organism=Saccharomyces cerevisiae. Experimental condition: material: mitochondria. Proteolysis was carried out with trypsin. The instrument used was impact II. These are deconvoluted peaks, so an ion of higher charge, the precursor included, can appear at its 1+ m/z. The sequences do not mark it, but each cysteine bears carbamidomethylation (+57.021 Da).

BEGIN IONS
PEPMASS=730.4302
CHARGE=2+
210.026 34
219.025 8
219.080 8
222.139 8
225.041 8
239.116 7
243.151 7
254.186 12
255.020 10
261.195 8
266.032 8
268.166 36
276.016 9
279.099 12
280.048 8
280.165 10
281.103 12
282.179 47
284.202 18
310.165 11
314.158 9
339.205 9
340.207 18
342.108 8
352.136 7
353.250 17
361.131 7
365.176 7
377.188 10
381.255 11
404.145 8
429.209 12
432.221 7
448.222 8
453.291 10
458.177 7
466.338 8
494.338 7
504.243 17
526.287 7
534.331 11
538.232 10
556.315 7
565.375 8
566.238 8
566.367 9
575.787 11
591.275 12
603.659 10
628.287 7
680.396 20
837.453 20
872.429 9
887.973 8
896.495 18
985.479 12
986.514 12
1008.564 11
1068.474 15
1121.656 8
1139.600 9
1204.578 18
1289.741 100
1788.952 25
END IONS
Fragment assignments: 680.396: y_6, 1008.564: y_9, 1121.656: y_10, 1289.741: y_12, 268.166: b_3, 339.205: b_4, 565.375: b_6, 282.179: int. PAI
Proposed peptide: VAPAILSQFSSVIK
Chance of being right: 0.90
Other possibilities: n/a
Modifications: none
Molecular formula: C68H114N16O19
Theoretical neutral mass: 1458.8446 Da
Bonds covered: 6 of 13
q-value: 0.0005
Source protein: Amino-acid acetyltransferase, mitochondrial (ARG2, P40360)
Position in protein: 63-76
Precursor neutral mass: 1458.846 Da